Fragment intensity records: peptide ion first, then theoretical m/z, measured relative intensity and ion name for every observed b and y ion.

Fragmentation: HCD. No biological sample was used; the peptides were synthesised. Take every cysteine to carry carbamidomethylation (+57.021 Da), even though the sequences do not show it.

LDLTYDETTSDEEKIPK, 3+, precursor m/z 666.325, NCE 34
147.113 13 y1
229.118 56 b2
244.166 100 y2
342.202 7 b3
357.250 10 y3
443.250 4 b4
473.248 2 y8++
485.345 6 y4
523.772 3 y9++
574.296 4 y10++
614.387 5 y5
638.817 5 y11++
696.330 10 y12++
743.430 5 y6
777.862 12 y13++
828.386 8 y14++
858.457 8 y7
884.928 4 y15++
942.441 3 y16++
945.489 14 y8
1046.536 14 y9
1147.584 11 y10
1276.627 6 y11
1391.654 9 y12
1640.717 1 b14
1655.765 1 y14

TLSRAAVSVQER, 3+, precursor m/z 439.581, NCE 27
175.119 4 y1
215.139 6 b2
266.148 2 y4++
300.677 4 b6++
304.162 4 y2
309.664 2 y5++
393.727 1 b8++
432.220 28 y3
508.286 1 y9++
529.309 1 b5
531.289 11 y4
551.802 100 y10++
600.346 22 b6
608.344 17 y11++
618.321 35 y5
699.415 10 b7
717.389 4 y6
786.447 7 b8

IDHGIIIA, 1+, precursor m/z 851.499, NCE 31
366.177 20 b3
423.199 66 b4
536.283 100 b5
623.388 9 y6
649.367 73 b6
738.414 1 y7
762.451 23 b7